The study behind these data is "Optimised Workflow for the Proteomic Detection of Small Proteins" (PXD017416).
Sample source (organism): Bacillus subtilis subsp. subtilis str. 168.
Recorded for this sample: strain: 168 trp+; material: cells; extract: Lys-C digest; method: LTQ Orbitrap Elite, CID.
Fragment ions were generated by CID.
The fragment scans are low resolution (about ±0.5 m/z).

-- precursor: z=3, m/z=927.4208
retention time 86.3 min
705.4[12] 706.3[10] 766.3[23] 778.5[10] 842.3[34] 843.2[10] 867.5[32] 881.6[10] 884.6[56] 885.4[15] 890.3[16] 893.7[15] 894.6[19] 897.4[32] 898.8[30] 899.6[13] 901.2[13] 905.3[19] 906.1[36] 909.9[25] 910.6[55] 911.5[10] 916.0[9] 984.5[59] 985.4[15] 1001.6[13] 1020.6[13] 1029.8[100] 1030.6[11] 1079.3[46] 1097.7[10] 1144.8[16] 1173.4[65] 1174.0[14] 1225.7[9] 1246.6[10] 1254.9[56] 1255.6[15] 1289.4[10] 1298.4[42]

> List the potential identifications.
NASYGMVGDVNRYQQISMTDGMASGK 99%

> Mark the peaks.
y19++ = 1029.8; y22++ = 1173.4; y10 = 984.5; y23++ = 1254.9; y20++ = 1079.3; y24++ = 1298.4; b15++ = 842.3; y9 = 897.4; b16++ = 898.8; y8 = 766.3; y21++ or b21++ = 1144.8; y10 iso1 = 985.4; b7-H2O or b13-H2O++ = 705.4; y11 = 1097.7; b24++ or y24-H2O++ = 1289.4; b12-H2O = 1246.6; b14++ = 778.5; y12 = 1225.7

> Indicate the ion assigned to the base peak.
You are looking at y19++ at m/z 1029.8, which corresponds to the last 19 residues (GDVNRYQQISMTDGMASGK), charge 2+.